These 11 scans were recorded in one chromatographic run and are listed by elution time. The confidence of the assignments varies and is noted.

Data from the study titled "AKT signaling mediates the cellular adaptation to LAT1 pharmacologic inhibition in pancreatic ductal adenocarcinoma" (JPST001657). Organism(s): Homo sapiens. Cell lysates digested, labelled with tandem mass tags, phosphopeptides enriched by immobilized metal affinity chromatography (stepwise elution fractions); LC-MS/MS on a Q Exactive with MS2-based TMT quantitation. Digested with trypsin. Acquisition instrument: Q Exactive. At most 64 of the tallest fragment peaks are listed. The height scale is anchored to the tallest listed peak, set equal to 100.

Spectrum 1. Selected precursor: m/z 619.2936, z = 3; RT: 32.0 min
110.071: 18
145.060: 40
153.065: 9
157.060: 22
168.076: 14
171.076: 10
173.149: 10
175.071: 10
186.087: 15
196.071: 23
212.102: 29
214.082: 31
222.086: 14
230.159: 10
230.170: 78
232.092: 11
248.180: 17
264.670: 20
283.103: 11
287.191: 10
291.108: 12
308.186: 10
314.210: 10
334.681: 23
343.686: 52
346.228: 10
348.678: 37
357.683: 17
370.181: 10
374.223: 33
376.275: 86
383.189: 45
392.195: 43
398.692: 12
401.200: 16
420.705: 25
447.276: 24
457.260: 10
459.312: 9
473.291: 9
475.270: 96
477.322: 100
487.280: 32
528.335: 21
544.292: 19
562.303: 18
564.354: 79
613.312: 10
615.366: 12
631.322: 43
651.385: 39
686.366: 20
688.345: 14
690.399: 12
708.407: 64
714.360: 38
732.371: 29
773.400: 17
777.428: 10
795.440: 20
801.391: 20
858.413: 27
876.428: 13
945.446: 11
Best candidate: [+229.1629]-GSTSS[+79.9663]TSGSSGSSTK[+229.1629]
How sure: tentative
Alternative assignments: [+229.1629]-GSTSST[+79.9663]SGSSGSSTK[+229.1629] [doubtful]; [+229.1629]-GSTSSTS[+79.9663]GSSGSSTK[+229.1629] [doubtful]
Identified fragments for the first candidate:
int(SG): 145.060
int(SS-H2O): 157.060
int(SS): 175.071
int(SGS-H2O): 214.082
y2-H2O^2+: 230.159
cleaved tag: 230.170
int(SGS): 232.092
b1: 287.191
a2: 346.228
b2: 374.223
y1: 376.275
a3: 447.276
b3-H2O: 457.260
y2-H2O: 459.312
b3: 475.270
y2: 477.322
b4-H2O: 544.292
b4: 562.303
y3: 564.354
b5-H3PO4: 631.322
y4: 651.385
y5-H2O: 690.399
y5: 708.407
b6-H3PO4: 732.371
y6-H2O: 777.428
y6: 795.440
b8-H3PO4: 876.428

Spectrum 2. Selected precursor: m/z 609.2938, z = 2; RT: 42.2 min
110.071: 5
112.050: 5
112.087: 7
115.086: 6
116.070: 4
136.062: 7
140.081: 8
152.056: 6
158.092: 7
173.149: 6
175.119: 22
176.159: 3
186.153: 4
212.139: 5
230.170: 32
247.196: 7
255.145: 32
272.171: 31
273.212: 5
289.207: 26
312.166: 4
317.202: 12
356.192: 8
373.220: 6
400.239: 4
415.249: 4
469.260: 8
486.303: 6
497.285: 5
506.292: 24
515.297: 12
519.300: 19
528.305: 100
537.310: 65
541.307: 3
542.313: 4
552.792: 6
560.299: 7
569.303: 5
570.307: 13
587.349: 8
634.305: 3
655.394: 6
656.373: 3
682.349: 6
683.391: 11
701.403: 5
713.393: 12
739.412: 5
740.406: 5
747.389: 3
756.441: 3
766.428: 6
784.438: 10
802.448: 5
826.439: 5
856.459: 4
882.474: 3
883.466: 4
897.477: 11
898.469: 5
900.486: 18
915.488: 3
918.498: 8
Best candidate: [+229.1629]-SM[+15.9949]S[+79.9663]TLTPR
How sure: fairly confident
Identified fragments:
imm. R-NH3: 112.087
y1-NH3: 158.092
y1: 175.119
cleaved tag: 230.170
y2-NH3: 255.145
y2: 272.171
a1: 289.207
b1: 317.202
y3-NH3: 356.192
y3: 373.220
b2-CH4SO: 400.239
y4: 486.303
precursor-H3PO4^2+: 560.299
y5: 587.349
b4-H3PO4: 634.305
y6-H3PO4: 656.373
b5-H3PO4: 747.389

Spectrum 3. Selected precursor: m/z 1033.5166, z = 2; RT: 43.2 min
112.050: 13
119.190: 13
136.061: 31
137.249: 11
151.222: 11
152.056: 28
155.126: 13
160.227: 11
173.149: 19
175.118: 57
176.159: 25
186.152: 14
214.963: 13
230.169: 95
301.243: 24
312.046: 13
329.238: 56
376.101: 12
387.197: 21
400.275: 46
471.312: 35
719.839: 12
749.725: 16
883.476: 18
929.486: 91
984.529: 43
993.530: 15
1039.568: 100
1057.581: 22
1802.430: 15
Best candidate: [+229.1629]-VAASGAQDPEK[+229.1629]S[+79.9663]PDR
How sure: fairly confident
Identified fragments:
y1: 175.118
cleaved tag: 230.169
a1: 301.243
b1: 329.238
y3: 387.197
b2: 400.275
b3: 471.312
b8: 929.486
precursor-H3PO4^2+: 984.529
y7-H3PO4: 1039.568

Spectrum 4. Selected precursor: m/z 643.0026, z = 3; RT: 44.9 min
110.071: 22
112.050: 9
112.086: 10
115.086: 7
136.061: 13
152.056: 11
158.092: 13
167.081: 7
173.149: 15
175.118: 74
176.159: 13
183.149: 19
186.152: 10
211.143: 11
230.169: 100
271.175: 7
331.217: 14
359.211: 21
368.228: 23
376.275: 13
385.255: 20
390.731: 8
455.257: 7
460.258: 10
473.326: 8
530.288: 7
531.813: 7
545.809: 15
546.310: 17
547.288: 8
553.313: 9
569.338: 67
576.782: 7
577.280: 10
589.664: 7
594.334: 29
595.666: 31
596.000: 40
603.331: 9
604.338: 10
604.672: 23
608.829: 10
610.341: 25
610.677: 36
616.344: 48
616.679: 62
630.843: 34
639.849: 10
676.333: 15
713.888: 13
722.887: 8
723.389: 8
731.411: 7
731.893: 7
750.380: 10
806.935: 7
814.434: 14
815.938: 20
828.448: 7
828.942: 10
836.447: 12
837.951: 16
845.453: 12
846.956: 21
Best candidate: [+229.1629]-ETSEGK[+229.1629]TS[+79.9663]PSPIR
How sure: fairly confident
Alternative assignments: [+229.1629]-ETSEGK[+229.1629]T[+79.9663]SPSPIR [doubtful]
Identified fragments for the first candidate:
imm. R-NH3: 112.086
y1-NH3: 158.092
y1: 175.118
cleaved tag: 230.169
y2-NH3: 271.175
a1: 331.217
b1: 359.211
y3-NH3: 368.228
y3: 385.255
y4-NH3: 455.257
b2: 460.258
b6^2+: 545.809
b6^2+ iso1: 546.310
b3: 547.288
y5: 569.338
precursor-H3PO4^3+: 610.341
precursor-H3PO4^3+ iso1: 610.677
b8-H3PO4^2+: 630.843
b4: 676.333
b10-H3PO4^2+: 722.887
b10-H3PO4^2+ iso1: 723.389

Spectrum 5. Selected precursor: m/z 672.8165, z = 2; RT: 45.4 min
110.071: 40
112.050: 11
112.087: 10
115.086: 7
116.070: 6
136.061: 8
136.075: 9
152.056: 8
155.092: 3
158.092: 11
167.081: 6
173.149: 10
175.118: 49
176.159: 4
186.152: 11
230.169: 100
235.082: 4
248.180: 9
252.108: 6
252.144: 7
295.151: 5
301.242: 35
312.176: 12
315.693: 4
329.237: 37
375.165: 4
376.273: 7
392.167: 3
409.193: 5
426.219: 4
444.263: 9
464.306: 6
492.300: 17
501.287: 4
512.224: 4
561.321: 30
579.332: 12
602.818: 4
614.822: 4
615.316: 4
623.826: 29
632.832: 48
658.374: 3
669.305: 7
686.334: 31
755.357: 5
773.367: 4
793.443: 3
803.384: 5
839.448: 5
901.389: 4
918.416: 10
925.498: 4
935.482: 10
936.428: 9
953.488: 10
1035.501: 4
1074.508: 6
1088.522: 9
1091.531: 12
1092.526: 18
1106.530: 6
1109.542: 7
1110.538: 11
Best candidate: [+229.1629]-VYS[+79.9663]PYNHR
How sure: confident
Identified fragments:
imm. H: 110.071
imm. R-NH3: 112.087
imm. Y: 136.075
y1-NH3: 158.092
y1: 175.118
cleaved tag: 230.169
int(NH): 252.108
a1: 301.242
y2: 312.176
b1: 329.237
int(PYN): 375.165
y3-NH3: 409.193
y3: 426.219
a2: 464.306
b2: 492.300
int(PYNH): 512.224
b3-H3PO4: 561.321
precursor-H3PO4^2+: 623.826
b4-H3PO4: 658.374
y5-NH3: 669.305
y5: 686.334
y6-H3PO4: 755.357
y7-H3PO4: 918.416
b6-H3PO4: 935.482

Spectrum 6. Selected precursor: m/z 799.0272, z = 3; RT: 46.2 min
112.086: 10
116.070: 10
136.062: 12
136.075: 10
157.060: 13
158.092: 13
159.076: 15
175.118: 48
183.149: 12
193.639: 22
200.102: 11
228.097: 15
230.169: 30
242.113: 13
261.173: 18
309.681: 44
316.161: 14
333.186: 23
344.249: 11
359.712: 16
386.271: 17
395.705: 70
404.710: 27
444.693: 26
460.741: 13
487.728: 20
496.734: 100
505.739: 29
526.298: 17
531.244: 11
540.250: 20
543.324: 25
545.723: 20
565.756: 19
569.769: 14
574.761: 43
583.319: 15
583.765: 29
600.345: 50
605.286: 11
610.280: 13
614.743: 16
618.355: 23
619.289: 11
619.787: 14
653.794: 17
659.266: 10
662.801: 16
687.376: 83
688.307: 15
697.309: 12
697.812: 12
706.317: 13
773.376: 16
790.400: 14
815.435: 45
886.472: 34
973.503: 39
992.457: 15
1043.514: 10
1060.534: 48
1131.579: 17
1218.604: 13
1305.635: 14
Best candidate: [+229.1629]-RYS[+79.9663]GDSDSSASSAQSGPLGTR
How sure: confident
Identified fragments:
imm. R-NH3: 112.086
imm. Y: 136.075
y1-NH3: 158.092
int(SA): 159.076
y1: 175.118
b1^2+: 193.639
int(AQ): 200.102
cleaved tag: 230.169
int(SGP): 242.113
b3-H3PO4^2+: 309.681
y3-NH3: 316.161
y3: 333.186
b1: 386.271
b5-H3PO4^2+: 395.705
b5^2+: 444.693
b7-H3PO4^2+: 496.734
y5-NH3: 526.298
b8-H3PO4^2+: 540.250
y5: 543.324
b7^2+: 545.723
y6-NH3: 583.319
b9-H3PO4^2+: 583.765
y6: 600.345
b3-H3PO4: 618.355
b10-H3PO4^2+: 619.289
b10-H3PO4^2+ iso1: 619.787
b10-H2O^2+: 659.266
b11-H3PO4^2+: 662.801
y7: 687.376
b12-H3PO4^2+: 706.317
b5-H3PO4: 790.400
y8: 815.435
y9: 886.472
y10: 973.503
b7-H3PO4: 992.457
y11-NH3: 1043.514
y11: 1060.534
y12: 1131.579
y13: 1218.604
y14: 1305.635

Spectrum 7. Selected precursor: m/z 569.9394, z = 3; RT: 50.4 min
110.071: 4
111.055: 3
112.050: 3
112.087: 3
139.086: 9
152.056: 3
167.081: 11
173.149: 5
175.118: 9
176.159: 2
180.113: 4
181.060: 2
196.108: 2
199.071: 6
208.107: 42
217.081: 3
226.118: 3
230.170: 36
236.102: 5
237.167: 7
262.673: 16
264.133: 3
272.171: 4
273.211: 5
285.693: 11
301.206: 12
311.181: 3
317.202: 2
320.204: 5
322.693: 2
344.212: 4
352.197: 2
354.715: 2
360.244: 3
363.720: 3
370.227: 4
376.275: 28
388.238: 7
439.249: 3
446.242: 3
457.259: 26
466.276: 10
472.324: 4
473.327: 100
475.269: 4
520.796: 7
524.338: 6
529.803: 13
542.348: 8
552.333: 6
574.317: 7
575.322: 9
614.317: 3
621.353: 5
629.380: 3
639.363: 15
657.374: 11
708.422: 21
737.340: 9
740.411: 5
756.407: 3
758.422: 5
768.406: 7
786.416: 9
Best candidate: [+229.1629]-ASSLS[+79.9663]ESS[+79.9663]PPK[+229.1629]
How sure: leaning
Alternative assignments: [+229.1629]-ASS[+79.9663]LSESS[+79.9663]PPK[+229.1629] [doubtful]
Identified fragments for the first candidate:
int(ES-H2O): 199.071
int(ES): 217.081
cleaved tag: 230.170
y2^2+: 237.167
a1: 273.211
y3^2+: 285.693
b1: 301.206
y4-H3PO4^2+: 320.204
a2: 360.244
y5-H3PO4^2+: 363.720
b2-H2O: 370.227
y1: 376.275
b2: 388.238
b3-H2O: 457.259
y2: 473.327
b3: 475.269
b5-H3PO4: 657.374
b5-H2O: 737.340
b6-H3PO4: 786.416

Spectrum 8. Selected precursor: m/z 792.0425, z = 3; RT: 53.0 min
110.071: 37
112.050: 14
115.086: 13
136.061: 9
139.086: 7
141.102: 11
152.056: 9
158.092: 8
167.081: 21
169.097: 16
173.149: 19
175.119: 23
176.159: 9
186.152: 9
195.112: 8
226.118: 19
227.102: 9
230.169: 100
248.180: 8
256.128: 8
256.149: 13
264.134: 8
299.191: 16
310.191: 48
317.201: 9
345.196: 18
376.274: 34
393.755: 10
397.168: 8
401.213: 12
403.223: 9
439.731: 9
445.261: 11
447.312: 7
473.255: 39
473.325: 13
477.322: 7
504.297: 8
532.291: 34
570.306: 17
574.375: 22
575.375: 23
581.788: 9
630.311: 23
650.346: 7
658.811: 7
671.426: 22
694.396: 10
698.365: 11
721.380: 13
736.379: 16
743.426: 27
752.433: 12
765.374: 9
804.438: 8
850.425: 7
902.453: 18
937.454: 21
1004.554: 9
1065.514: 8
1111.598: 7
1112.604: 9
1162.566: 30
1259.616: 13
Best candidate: [+229.1629]-DQPPS[+79.9663]PSPPPQSEALSSTSR
How sure: leaning
Alternative assignments: [+229.1629]-DQPPSPS[+79.9663]PPPQSEALSSTSR [doubtful]
Identified fragments for the first candidate:
y1-NH3: 158.092
y1: 175.119
cleaved tag: 230.169
a1: 317.201
b1: 345.196
a2: 445.261
b2: 473.255
b3: 570.306
y11^2+: 581.788
y12^2+: 630.311
y6: 650.346
y7: 721.380
b5-H3PO4: 736.379
y8: 850.425
y18-H3PO4^2+: 902.453
y9: 937.454
y10: 1065.514
y11: 1162.566
y12: 1259.616

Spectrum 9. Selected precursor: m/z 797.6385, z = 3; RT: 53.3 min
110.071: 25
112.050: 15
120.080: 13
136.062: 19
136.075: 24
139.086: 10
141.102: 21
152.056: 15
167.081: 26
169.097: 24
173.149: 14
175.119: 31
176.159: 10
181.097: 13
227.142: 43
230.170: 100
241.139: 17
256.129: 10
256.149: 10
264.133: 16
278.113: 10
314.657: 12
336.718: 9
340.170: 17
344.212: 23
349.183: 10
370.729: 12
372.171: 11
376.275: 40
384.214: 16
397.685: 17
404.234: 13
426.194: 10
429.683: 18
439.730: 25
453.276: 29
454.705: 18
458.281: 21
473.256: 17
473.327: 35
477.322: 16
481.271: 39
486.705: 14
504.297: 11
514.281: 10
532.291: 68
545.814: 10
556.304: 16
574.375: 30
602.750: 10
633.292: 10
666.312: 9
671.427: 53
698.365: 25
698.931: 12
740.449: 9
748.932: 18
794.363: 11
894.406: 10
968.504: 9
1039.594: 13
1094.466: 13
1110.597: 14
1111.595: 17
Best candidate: [+229.1629]-GGHM[+15.9949]DDGGY[+79.9663]SM[+15.9949]NFNMSSSR
How sure: doubtful
Alternative assignments: [+229.1629]-GGHM[+15.9949]DDGGY[+79.9663]SMNFNM[+15.9949]SSSR [doubtful]; [+229.1629]-GGHM[+15.9949]DDGGYS[+79.9663]M[+15.9949]NFNMSSSR [doubtful]; [+229.1629]-GGHM[+15.9949]DDGGYSM[+15.9949]NFNMS[+79.9663]SSR [doubtful]
Identified fragments for the first candidate:
imm. H: 110.071
imm. F: 120.080
imm. Y: 136.075
y1: 175.119
cleaved tag: 230.170
b3^2+: 241.139
b4^2+: 314.657
b2: 344.212
y3: 349.183
b5^2+: 372.171
b6^2+: 429.683
a3: 453.276
b3: 481.271
b8^2+: 486.705
b6-CH4SO: 794.363

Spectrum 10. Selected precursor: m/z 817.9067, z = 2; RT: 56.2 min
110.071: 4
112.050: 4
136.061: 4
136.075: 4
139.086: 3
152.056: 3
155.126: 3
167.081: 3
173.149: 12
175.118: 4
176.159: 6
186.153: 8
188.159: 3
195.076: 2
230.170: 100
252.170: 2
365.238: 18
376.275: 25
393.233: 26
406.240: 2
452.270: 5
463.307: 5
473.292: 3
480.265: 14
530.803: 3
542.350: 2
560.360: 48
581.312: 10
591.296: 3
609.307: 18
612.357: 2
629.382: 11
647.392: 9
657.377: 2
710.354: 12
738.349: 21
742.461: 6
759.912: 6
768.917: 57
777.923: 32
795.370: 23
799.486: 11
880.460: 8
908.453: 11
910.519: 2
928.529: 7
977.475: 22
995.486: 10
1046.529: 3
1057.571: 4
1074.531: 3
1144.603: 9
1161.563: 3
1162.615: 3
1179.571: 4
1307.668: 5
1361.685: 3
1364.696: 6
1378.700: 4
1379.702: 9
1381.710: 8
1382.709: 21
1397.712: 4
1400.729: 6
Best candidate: [+229.1629]-YSEEGLS[+79.9663]PSK[+229.1629]
How sure: confident
Identified fragments:
imm. Y: 136.075
cleaved tag: 230.170
a1: 365.238
y1: 376.275
b1: 393.233
a2: 452.270
y2: 463.307
b2: 480.265
y3-H2O: 542.350
y3: 560.360
a3: 581.312
b3-H2O: 591.296
b3: 609.307
y4-H3PO4: 629.382
a4: 710.354
b4: 738.349
y5-H3PO4: 742.461
precursor-H3PO4^2+: 768.917
b5: 795.370
y6-H3PO4: 799.486
a6: 880.460
b6: 908.453
y7-H3PO4: 928.529
b7-H3PO4: 977.475
y8-H3PO4: 1057.571
b8-H3PO4: 1074.531
y9-H3PO4: 1144.603
b9-H3PO4: 1161.563

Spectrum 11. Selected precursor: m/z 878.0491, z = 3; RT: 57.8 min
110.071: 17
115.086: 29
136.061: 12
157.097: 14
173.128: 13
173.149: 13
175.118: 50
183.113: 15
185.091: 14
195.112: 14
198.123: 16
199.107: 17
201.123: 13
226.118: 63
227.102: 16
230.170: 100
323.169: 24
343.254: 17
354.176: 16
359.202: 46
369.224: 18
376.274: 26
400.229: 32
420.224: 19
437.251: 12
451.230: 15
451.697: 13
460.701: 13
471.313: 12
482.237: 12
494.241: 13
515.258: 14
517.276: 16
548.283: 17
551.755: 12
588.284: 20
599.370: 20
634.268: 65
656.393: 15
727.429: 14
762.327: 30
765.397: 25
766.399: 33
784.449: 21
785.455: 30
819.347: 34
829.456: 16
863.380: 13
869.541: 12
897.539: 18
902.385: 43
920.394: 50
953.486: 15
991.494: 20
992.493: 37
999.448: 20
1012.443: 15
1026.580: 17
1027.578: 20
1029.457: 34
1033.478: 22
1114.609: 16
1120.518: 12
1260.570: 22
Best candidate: [+229.1629]-EC[+57.0215]DQGTLSASLNPSNSESS[+79.9663]PSR
How sure: leaning
Alternative assignments: [+229.1629]-EC[+57.0215]DQGTLSASLNPSNSES[+79.9663]SPSR [doubtful]; [+229.1629]-EC[+57.0215]DQGTLSASLNPS[+79.9663]NSESSPSR [doubtful]
Identified fragments for the first candidate:
y1: 175.118
cleaved tag: 230.170
y3: 359.202
y5-H3PO4: 515.258
b3: 634.268
b4: 762.327
b5: 819.347
b6-H2O: 902.385
b6: 920.394
y10-H3PO4: 1029.457
b7: 1033.478
b8: 1120.518
b10-H2O: 1260.570